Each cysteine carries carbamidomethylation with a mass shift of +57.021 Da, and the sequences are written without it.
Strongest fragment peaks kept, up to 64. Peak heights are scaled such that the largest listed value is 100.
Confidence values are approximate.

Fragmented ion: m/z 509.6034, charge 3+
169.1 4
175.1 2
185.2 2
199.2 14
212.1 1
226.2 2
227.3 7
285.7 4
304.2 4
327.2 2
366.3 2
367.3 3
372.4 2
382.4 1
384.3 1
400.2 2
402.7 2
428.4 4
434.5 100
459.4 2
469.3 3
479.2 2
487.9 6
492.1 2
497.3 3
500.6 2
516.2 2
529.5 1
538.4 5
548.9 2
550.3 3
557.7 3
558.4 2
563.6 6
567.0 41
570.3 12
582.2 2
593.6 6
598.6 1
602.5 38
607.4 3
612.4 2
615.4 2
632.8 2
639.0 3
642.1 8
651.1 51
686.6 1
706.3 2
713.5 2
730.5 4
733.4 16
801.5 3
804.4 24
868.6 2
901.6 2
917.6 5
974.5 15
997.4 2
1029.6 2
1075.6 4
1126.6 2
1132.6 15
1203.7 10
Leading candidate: LIPAGTGLAYHEER - 0.99
Calculated mass: 1525.7889 Da
Matched intensity: 79%
Backbone bonds with an ion: 10 of 13
Residues whose order the peaks leave open: H11-E12, E13-R14
Peak identities:
m/z 199.2: a2
m/z 227.3: b2
m/z 285.7: y4²⁺
m/z 304.2: y2
m/z 402.7: y6²⁺
m/z 434.5: y12³⁺
m/z 459.4: y7²⁺
m/z 487.9: y8²⁺
m/z 538.4: y9²⁺
m/z 567.0: y10²⁺
m/z 570.3: y4
m/z 602.5: y11²⁺
m/z 642.1: y12-H2O²⁺
m/z 651.1: y12²⁺
m/z 733.4: y5
m/z 804.4: y6
m/z 917.6: y7
m/z 974.5: y8
m/z 1075.6: y9
m/z 1132.6: y10
m/z 1203.7: y11

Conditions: Conditions of this sample: run type: fraction series; organism: Candidatus Nanohaloarchaeum antarcticus with Halorubrum lacusprofundi (enrichment co-culture); material: cells (whole cell protein extract); extract: SDS-PAGE gel slice, in-gel trypsin digest; fraction: gel slice 175-315 kDa. Protease used: trypsin. The spectra were recorded on Orbitrap Fusion Lumos. Low-resolution MS/MS; allow 0.5 m/z on fragment masses.